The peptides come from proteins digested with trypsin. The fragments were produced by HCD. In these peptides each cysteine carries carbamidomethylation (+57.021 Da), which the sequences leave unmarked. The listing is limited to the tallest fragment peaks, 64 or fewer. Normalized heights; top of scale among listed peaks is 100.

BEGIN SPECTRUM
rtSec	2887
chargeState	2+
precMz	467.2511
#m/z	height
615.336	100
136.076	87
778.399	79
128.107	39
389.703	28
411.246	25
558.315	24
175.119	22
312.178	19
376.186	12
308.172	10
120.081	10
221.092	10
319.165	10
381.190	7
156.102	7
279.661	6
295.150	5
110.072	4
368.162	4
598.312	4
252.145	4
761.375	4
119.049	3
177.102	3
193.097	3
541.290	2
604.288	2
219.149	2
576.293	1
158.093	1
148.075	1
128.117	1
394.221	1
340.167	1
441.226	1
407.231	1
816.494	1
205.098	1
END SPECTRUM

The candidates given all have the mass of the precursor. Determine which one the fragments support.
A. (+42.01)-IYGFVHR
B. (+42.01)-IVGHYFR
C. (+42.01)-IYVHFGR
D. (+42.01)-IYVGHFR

(+42.01)-IYGFVHR, choice A. Per candidate, the matched b and y ions number 12 for A, 5 for B, 7 for C and 7 for D.

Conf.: very strong
Assigned peaks:
immonium H	110.07
immonium F	120.08
a1	128.11
immonium Y	136.08
b1	156.10
y1-NH3	158.09
y1	175.12
int GF-CO	177.10
int YG-CO	193.10
int GF	205.10
int YG	221.09
y4++	279.66
y2-NH3	295.15
y5++	308.17
y2	312.18
b2	319.17
int YGF	368.16
b3	376.19
y6-NH3++	381.19
y6++	389.70
y3-NH3	394.22
y3	411.25
int GFVH	441.23
y4-NH3	541.29
y4	558.32
y5-NH3	598.31
y5	615.34
y6-NH3	761.38
y6	778.40